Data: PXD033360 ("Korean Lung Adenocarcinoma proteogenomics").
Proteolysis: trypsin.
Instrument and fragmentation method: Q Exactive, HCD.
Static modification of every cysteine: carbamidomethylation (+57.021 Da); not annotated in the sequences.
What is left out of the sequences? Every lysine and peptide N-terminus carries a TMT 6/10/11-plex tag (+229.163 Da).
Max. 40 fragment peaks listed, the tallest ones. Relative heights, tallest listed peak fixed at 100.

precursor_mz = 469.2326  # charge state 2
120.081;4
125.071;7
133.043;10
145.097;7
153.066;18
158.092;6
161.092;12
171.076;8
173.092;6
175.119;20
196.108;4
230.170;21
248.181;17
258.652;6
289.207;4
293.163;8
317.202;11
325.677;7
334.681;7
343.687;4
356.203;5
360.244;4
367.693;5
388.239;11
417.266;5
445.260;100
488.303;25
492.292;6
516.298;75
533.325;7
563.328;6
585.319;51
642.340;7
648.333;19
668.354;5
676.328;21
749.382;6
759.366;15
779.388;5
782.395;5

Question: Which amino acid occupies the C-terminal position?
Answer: It is alanine (A).

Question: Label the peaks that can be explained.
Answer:
- y2, 161.092
- b1, 317.202
- b2, 388.239
- b3, 445.260
- b4, 516.298
- b5, 676.328
- b6-H2O, 759.366
- a1, 289.207
- a2, 360.244
- a3, 417.266
- a4, 488.303
- a5, 648.333
- internal TA-CO, 145.097
- internal TA, 173.092
- immonium C(cam), 133.043
- intact tag, 230.170

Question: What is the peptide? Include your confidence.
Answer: SAGACTAA, probability 0.99

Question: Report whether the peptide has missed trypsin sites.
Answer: Missed cleavages: none.

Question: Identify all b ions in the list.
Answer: b1, b2, b3, b4 and b5.